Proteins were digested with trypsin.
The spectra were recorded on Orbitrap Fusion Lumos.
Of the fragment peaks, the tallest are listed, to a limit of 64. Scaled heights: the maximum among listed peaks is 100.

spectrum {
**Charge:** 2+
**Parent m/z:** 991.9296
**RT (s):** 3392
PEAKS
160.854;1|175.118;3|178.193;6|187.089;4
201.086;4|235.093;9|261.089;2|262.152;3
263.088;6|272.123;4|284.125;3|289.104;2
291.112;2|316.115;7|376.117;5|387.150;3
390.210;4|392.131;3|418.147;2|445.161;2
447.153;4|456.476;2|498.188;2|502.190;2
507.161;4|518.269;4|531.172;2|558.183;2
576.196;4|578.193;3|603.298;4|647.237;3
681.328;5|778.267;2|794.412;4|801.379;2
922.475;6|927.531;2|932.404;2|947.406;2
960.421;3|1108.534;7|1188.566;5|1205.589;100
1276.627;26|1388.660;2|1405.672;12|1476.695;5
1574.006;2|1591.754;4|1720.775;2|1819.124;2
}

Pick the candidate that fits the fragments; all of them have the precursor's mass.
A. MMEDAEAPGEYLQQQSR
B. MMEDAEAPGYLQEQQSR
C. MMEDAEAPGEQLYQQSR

Answer: C (MMEDAEAPGEQLYQQSR). The b and y ions that match come to 18 for A, 17 for B and 20 for C.

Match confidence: firm, 99%
Fragment assignments:
m/z 1205.59: y10
m/z 1276.63: y11
m/z 1405.67: y12
m/z 235.09: a2
m/z 316.12: EDA internal
m/z 1108.53: y9
m/z 263.09: b2
m/z 922.48: y7
m/z 681.33: y5
m/z 1476.70: y13
m/z 376.12: MED internal
m/z 1188.57: y10-NH3
m/z 603.30: y10(2+)
m/z 794.41: y6
m/z 1591.75: y14
m/z 447.15: MEDA internal
m/z 518.27: y4
m/z 390.21: y3
m/z 272.12: AEA internal
m/z 201.09: AE internal
m/z 507.16: b4
m/z 175.12: y1
m/z 578.19: b5
m/z 387.15: DAEA internal
m/z 262.15: y2
m/z 284.13: PGE internal
m/z 392.13: b3
m/z 261.09: ME internal
m/z 1720.78: y15
m/z 778.27: b7
m/z 1388.66: y12-NH3